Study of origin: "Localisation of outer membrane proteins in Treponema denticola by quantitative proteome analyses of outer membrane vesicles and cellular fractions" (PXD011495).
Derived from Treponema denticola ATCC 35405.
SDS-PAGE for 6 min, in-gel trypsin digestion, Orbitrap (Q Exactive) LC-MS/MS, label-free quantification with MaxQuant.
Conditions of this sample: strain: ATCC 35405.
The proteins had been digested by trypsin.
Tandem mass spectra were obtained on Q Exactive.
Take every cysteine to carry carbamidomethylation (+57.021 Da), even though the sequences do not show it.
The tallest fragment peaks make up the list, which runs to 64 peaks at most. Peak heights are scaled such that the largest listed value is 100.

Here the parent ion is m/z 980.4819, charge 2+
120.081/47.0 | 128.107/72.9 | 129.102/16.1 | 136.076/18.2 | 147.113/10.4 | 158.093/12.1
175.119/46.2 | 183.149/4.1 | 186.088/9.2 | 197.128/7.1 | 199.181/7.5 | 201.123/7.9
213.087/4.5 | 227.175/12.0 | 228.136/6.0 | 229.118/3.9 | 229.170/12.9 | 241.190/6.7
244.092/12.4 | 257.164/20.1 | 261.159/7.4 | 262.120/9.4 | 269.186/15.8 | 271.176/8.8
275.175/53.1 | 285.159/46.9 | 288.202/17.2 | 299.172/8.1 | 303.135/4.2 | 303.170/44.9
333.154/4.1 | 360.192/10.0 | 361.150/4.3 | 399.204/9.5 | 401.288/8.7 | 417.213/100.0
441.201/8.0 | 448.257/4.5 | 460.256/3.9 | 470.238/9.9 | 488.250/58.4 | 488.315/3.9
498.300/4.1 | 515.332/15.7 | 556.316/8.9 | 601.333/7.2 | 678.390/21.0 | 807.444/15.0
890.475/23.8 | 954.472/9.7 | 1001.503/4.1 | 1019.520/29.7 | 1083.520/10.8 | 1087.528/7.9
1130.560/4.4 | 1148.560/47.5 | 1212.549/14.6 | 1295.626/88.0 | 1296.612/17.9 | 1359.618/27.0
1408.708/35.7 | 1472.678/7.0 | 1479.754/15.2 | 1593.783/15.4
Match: [Acetyl]-LFNALFEEM[Oxidation]EYNILR
P(correct): 0.85
Could also be: none
Calculated mass: 1958.9448 Da
Matched intensity: 83%
Backbone bonds with an ion: 13 of 14
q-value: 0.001
Species: Treponema denticola
Peak assignments: 175.119 y1, 288.202 y2, 401.288 y3, 515.332 y4, 678.390 y5, 807.444 y6, 954.472 y7, 1083.520 y8, 1212.549 y9, 1359.618 y10, 303.170 b2, 417.213 b3, 488.250 b4, 601.333 b5, 158.093 y1-NH3, 271.176 y2-NH3, 498.300 y4-NH3, 890.475 y7-CH4SO, 1019.520 y8-CH4SO, 1148.560 y9-CH4SO, 1295.626 y10-CH4SO, 1408.708 y11-CH4SO, 1479.754 y12-CH4SO, 1593.783 y13-CH4SO, 285.159 b2-H2O, 399.204 b3-H2O, 470.238 b4-H2O, 128.107 a1, 275.175 a2, 460.256 a4, 186.088 internal NA, 199.181 internal IL-CO, 227.175 internal IL, 228.136 internal NI, 261.159 internal LF, 262.120 internal FN, 299.172 internal NAL, 333.154 internal FNA, 120.081 immonium F, 136.076 immonium Y